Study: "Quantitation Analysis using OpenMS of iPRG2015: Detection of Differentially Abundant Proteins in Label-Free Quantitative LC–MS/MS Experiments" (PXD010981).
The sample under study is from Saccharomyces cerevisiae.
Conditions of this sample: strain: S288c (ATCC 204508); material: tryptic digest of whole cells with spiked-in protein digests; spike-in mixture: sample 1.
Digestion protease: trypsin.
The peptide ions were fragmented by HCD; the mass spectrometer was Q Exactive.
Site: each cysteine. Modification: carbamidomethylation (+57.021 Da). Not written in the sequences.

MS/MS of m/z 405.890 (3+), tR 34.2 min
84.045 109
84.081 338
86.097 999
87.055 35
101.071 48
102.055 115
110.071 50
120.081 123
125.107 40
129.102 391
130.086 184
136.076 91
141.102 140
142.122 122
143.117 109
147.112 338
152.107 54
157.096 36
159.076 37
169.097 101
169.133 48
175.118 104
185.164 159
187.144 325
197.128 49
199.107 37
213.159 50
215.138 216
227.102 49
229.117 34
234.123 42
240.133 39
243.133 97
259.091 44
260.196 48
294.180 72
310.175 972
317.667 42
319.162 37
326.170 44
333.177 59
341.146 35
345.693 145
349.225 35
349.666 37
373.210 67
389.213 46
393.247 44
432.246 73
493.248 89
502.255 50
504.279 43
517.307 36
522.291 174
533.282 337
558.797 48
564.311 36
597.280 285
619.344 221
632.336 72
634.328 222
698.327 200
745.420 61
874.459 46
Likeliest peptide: VLEEIDKANGK 99%
Modified residues: none
Calculated mass: 1214.6507 Da
Backbone bonds with an ion: 8 of 10
Protein's organism: Saccharomyces cerevisiae
Observed mass: 1214.648 Da
Peak identities:
- imm(E-H2O), 84.045
- imm(K-NH3), 84.081
- imm(L/I), 86.097
- imm(N), 87.055
- imm(E), 102.055
- y1-H2O, 129.102
- y1-NH3, 130.086
- y1, 147.112
- a2, 185.164
- b2, 213.159
- y7^2, 373.210
- y4, 389.213
- y9-H2O^2, 493.248
- y9^2, 502.255
- y5, 517.307
- y10^2, 558.797
- y6, 632.336
- y7, 745.420
- y8, 874.459